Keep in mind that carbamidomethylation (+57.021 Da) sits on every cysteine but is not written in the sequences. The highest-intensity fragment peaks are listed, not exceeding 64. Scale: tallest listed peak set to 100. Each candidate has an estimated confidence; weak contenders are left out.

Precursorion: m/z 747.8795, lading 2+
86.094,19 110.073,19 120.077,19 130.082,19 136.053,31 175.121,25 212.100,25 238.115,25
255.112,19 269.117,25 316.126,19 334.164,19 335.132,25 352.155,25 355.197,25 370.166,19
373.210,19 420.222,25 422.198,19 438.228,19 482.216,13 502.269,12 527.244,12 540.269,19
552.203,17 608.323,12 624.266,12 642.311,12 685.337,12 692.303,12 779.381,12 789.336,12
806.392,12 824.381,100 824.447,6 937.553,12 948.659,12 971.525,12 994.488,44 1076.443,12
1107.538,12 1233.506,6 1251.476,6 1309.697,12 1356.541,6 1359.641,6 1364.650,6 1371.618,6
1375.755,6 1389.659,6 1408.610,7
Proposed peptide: ANTTIGLPGTFSCR [55%] / ANTTIGIPGTFSCR [30%]
Precursor neutral mass: 1493.744 Da
Annotation (top candidate): 86.09: immonium L/I; 175.12: y1; 269.12: b3-H2O; 370.17: b4-H2O; 373.21: int. TTIG; 422.20: y3; 540.27: b6-H2O; 552.20: y4-NH3; 806.39: y7-H2O; 824.38: y7; 994.49: y9; 1107.54: y10; 1309.70: y12

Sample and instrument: The proteins had been digested by trypsin.